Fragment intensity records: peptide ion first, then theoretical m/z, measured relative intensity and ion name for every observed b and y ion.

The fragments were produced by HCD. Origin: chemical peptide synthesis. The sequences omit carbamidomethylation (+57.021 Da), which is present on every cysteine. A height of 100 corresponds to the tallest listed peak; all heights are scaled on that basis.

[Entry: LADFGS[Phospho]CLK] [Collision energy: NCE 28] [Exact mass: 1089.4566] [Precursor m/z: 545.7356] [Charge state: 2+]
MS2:
147.113 (int. 13) "y1"
185.128 (int. 78) "b2"
260.197 (int. 4) "y2"
300.155 (int. 50) "b3"
396.162 (int. 7) "y6++"
420.228 (int. 8) "y3"
447.224 (int. 3) "b4"
453.675 (int. 5) "y7++"
587.226 (int. 4) "y4"
644.247 (int. 18) "y5"
791.316 (int. 34) "y6"
906.343 (int. 100) "y7"
977.380 (int. 57) "y8"

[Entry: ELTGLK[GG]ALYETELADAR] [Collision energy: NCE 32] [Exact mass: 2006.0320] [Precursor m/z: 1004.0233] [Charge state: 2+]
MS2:
175.119 (int. 8) "y1"
243.134 (int. 7) "b2"
246.156 (int. 54) "y2"
344.182 (int. 2) "b3"
361.183 (int. 8) "y3"
401.203 (int. 11) "b4"
432.220 (int. 6) "y4"
514.287 (int. 16) "b5"
545.304 (int. 9) "y5"
674.347 (int. 7) "y6"
747.383 (int. 8) "y12++"
756.425 (int. 7) "b6"
775.394 (int. 27) "y7"
803.925 (int. 2) "y13++"
827.462 (int. 5) "b7"
882.960 (int. 3) "y15++"
904.437 (int. 32) "y8"
939.502 (int. 3) "y16++"
1067.500 (int. 76) "y9"
1103.609 (int. 2) "b9"
1180.584 (int. 69) "y10"
1232.652 (int. 2) "b10"
1251.622 (int. 100) "y11"
1493.759 (int. 35) "y12"
1606.844 (int. 3) "y13"
1663.865 (int. 8) "y14"
1764.913 (int. 3) "y15"

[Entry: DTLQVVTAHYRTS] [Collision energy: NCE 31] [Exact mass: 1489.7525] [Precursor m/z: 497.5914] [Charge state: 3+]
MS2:
217.082 (int. 57) "b2"
330.166 (int. 5) "b3"
332.164 (int. 34) "y5++"
363.199 (int. 15) "y3"
367.683 (int. 15) "y6++"
418.206 (int. 57) "y7++"
458.225 (int. 5) "b4"
467.741 (int. 65) "y8++"
517.275 (int. 94) "y9++"
526.262 (int. 43) "y4"
581.304 (int. 42) "y10++"
637.846 (int. 34) "y11++"
663.321 (int. 52) "y5"
734.358 (int. 42) "y6"
835.406 (int. 100) "y7"
934.474 (int. 69) "y8"
1033.542 (int. 37) "y9"

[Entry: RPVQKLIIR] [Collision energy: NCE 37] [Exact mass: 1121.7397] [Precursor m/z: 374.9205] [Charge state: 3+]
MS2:
175.119 (int. 96) "y1"
254.161 (int. 30) "b2"
288.203 (int. 39) "y2"
353.230 (int. 77) "b3"
361.737 (int. 7) "b6++"
401.287 (int. 100) "y3"
481.288 (int. 41) "b4"
514.371 (int. 81) "y4"
609.383 (int. 26) "b5"
642.466 (int. 25) "y5"
722.467 (int. 2) "b6"
770.525 (int. 5) "y6"

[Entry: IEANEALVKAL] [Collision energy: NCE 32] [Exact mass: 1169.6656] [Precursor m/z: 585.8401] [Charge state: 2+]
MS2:
132.102 (int. 11) "y1"
203.139 (int. 16) "y2"
243.134 (int. 100) "b2"
314.171 (int. 16) "b3"
331.234 (int. 75) "y3"
428.214 (int. 24) "b4"
430.302 (int. 34) "y4"
543.386 (int. 20) "y5"
557.257 (int. 9) "b5"
614.424 (int. 25) "y6"
628.294 (int. 17) "b6"
741.378 (int. 7) "b7"
743.466 (int. 13) "y7"
840.446 (int. 9) "b8"
857.509 (int. 18) "y8"
928.546 (int. 72) "y9"
1039.578 (int. 8) "b10"
1057.589 (int. 28) "y10"

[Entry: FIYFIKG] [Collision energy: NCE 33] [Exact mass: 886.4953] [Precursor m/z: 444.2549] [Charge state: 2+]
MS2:
204.134 (int. 100) "y2"
261.160 (int. 28) "b2"
314.179 (int. 2) "y5++"
317.218 (int. 42) "y3"
424.223 (int. 31) "b3"
464.287 (int. 22) "y4"
627.350 (int. 62) "y5"
740.434 (int. 7) "y6"

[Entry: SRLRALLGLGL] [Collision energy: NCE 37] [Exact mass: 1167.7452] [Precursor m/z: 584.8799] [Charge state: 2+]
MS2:
132.102 (int. 38) "y1"
189.123 (int. 100) "y2"
244.140 (int. 14) "b2"
292.685 (int. 12) "b5++"
302.207 (int. 12) "y3"
349.227 (int. 16) "b6++"
357.224 (int. 4) "b3"
359.229 (int. 8) "y4"
405.769 (int. 16) "b7++"
434.280 (int. 68) "b8++"
472.313 (int. 8) "y5"
490.822 (int. 36) "b9++"
513.326 (int. 18) "b4"
519.333 (int. 48) "b10++"
541.364 (int. 10) "y10++"
584.363 (int. 10) "b5"
812.535 (int. 14) "y8"
867.552 (int. 12) "b8"
925.619 (int. 40) "y9"
1037.658 (int. 4) "b10"

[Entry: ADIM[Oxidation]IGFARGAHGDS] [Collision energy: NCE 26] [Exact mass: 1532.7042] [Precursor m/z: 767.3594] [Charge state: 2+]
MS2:
187.071 (int. 2) "b2"
278.098 (int. 1) "y3"
300.155 (int. 23) "b3"
415.157 (int. 34) "y4"
447.191 (int. 62) "b4"
486.194 (int. 3) "y5"
487.726 (int. 3) "y10++"
543.216 (int. 9) "y6"
544.268 (int. 5) "y11++"
560.275 (int. 18) "b5"
617.296 (int. 5) "b6"
617.785 (int. 43) "y12++"
628.814 (int. 61) "b12++"
657.325 (int. 21) "b13++"
674.327 (int. 100) "y13++"
699.317 (int. 10) "y7"
714.838 (int. 59) "b14++"
731.841 (int. 11) "y14++"
764.365 (int. 5) "b7"
770.354 (int. 20) "y8"
835.402 (int. 1) "b8"
917.422 (int. 16) "y9"
974.444 (int. 83) "y10"
991.503 (int. 6) "b9"
1048.524 (int. 3) "b10"
1087.528 (int. 34) "y11"
1119.562 (int. 22) "b11"
1234.563 (int. 8) "y12"
1256.620 (int. 2) "b12"

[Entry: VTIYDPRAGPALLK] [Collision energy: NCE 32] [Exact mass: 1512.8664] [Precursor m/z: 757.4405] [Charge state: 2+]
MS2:
147.113 (int. 23) "y1"
201.123 (int. 20) "b2"
260.197 (int. 20) "y2"
314.207 (int. 3) "b3"
373.281 (int. 5) "y3"
423.229 (int. 3) "b7++"
461.795 (int. 72) "y9++"
571.304 (int. 5) "b11++"
592.298 (int. 7) "b5"
600.840 (int. 5) "y11++"
657.382 (int. 13) "y12++"
707.906 (int. 14) "y13++"
922.583 (int. 100) "y9"
973.510 (int. 2) "b9"
1037.610 (int. 5) "y10"
1141.600 (int. 11) "b11"
1200.674 (int. 10) "y11"
1254.684 (int. 20) "b12"
1313.758 (int. 5) "y12"
1367.768 (int. 7) "b13"

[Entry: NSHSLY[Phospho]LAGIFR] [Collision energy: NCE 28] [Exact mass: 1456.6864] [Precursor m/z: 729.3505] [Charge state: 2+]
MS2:
175.119 (int. 7) "y1"
322.187 (int. 6) "y2"
339.141 (int. 18) "b3"
426.173 (int. 13) "b4"
492.293 (int. 12) "y4"
539.257 (int. 5) "b5"
563.330 (int. 12) "y5"
628.813 (int. 100) "y10++"
672.329 (int. 22) "y11++"
676.414 (int. 7) "y6"
919.444 (int. 24) "y7"
966.408 (int. 7) "b8"
1032.528 (int. 28) "y8"
1119.560 (int. 81) "y9"

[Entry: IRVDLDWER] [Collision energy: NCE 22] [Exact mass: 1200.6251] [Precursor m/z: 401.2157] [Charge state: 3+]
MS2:
175.119 (int. 11) "y1"
242.648 (int. 14) "b4++"
245.624 (int. 17) "y3++"
270.192 (int. 7) "b2"
299.190 (int. 4) "b5++"
303.138 (int. 11) "y4++"
304.162 (int. 40) "y2"
356.703 (int. 22) "b6++"
359.680 (int. 3) "y5++"
369.261 (int. 3) "b3"
449.743 (int. 1) "b7++"
484.288 (int. 90) "b4"
490.241 (int. 100) "y3"
544.778 (int. 6) "y8++"
597.372 (int. 45) "b5"
605.268 (int. 54) "y4"
712.399 (int. 43) "b6"
718.352 (int. 3) "y5"

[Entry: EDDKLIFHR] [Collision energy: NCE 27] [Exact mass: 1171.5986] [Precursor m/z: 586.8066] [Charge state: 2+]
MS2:
175.119 (int. 30) "y1"
245.077 (int. 3) "b2"
312.178 (int. 25) "y2"
343.211 (int. 2) "y5++"
360.104 (int. 4) "b3"
407.258 (int. 38) "y6++"
459.246 (int. 85) "y3"
464.772 (int. 84) "y7++"
488.199 (int. 11) "b4"
522.285 (int. 24) "y8++"
572.330 (int. 100) "y4"
601.283 (int. 25) "b5"
685.414 (int. 89) "y5"
714.367 (int. 15) "b6"
813.509 (int. 12) "y6"
861.435 (int. 4) "b7"
928.536 (int. 7) "y7"
998.494 (int. 10) "b8"

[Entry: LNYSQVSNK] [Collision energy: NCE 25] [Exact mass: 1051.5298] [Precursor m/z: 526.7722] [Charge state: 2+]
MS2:
147.113 (int. 3) "y1"
228.134 (int. 63) "b2"
261.156 (int. 6) "y2"
348.188 (int. 22) "y3"
391.198 (int. 9) "b3"
413.209 (int. 8) "y7++"
447.256 (int. 14) "y4"
470.230 (int. 5) "y8++"
478.230 (int. 3) "b4"
575.315 (int. 16) "y5"
606.288 (int. 2) "b5"
662.347 (int. 50) "y6"
705.357 (int. 3) "b6"
825.410 (int. 100) "y7"
939.453 (int. 33) "y8"

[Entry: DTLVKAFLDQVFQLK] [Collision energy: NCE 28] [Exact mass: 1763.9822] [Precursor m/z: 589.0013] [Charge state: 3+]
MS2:
147.113 (int. 12) "y1"
217.082 (int. 39) "b2"
260.197 (int. 23) "y2"
268.166 (int. 2) "y4++"
279.168 (int. 1) "b5++"
317.700 (int. 3) "y5++"
330.166 (int. 18) "b3"
381.729 (int. 3) "y6++"
388.255 (int. 13) "y3"
429.234 (int. 12) "b4"
439.243 (int. 2) "y7++"
502.277 (int. 4) "b9++"
535.324 (int. 100) "y4"
566.306 (int. 3) "b10++"
615.840 (int. 2) "b11++"
628.366 (int. 12) "b6"
634.392 (int. 56) "y5"
668.885 (int. 32) "y11++"
718.419 (int. 26) "y12++"
762.451 (int. 23) "y6"
774.961 (int. 30) "y13++"
775.435 (int. 45) "b7"
877.478 (int. 30) "y7"
888.519 (int. 10) "b8"
990.562 (int. 6) "y8"
1003.546 (int. 11) "b9"
1131.604 (int. 8) "b10"
1137.630 (int. 7) "y9"
1208.667 (int. 8) "y10"
1336.762 (int. 1) "y11"